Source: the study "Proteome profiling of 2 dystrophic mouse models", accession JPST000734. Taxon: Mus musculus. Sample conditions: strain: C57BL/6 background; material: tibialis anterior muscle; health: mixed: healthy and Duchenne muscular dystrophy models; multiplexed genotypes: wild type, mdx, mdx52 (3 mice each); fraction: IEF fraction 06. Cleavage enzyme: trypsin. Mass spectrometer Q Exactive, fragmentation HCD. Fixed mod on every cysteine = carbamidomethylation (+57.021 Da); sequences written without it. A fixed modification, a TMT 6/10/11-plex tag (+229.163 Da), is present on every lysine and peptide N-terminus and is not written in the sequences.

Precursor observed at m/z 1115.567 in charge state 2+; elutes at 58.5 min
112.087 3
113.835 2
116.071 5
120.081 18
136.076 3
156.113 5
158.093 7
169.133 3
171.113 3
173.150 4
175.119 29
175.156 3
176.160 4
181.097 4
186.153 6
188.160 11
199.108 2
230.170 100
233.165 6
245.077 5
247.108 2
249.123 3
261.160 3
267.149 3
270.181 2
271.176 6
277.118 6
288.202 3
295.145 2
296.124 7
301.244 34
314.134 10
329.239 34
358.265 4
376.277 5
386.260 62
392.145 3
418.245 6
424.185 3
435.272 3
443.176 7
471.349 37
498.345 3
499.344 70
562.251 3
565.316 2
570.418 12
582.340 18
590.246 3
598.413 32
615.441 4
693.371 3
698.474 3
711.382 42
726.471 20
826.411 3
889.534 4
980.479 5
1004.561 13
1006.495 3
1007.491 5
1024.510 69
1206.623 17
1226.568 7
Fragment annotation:
- 175.119: y1
- 288.202: y2
- 435.272: y3
- 582.340: y4
- 711.382: y5
- 826.411: y6
- 1024.510: y8
- 1226.568: y10
- 329.239: b1
- 386.260: b2
- 499.344: b3
- 598.413: b4
- 726.471: b5
- 889.534: b6
- 1004.561: b7
- 1206.623: b9
- 158.093: y1-NH3
- 271.176: y2-NH3
- 418.245: y3-NH3
- 565.316: y4-NH3
- 693.371: y5-H2O
- 1006.495: y8-H2O
- 1007.491: y8-NH3
- 301.244: a1
- 358.265: a2
- 471.349: a3
- 570.418: a4
- 698.474: a5
- 171.113: int(GL)
- 181.097: int(PT-H2O)
- 199.108: int(PT)
- 233.165: int(FL-CO)
- 245.077: int(DE)
- 249.123: int(EF-CO)
- 261.160: int(FL)
- 267.149: int(FF-CO)
- 270.181: int(GLV)
- 277.118: int(EF)
- 295.145: int(FF)
- 296.124: int(DPT-H2O)
- 314.134: int(DPT)
- 392.145: int(DEF)
- 424.185: int(EFF)
- 443.176: int(PTDE)
- 590.246: int(PTDEF)
- 112.087: imm R-NH3
- 120.081: imm F
- 136.076: imm Y
- 230.170: intact tag
Ranked matches:
  VGLVQYN(+0.98)SDPTDEFFLR [very high]
Modifications: deamidation on N7; Matched intensity: 92%; Residues the ladder does not order: S8-D9, P10-T11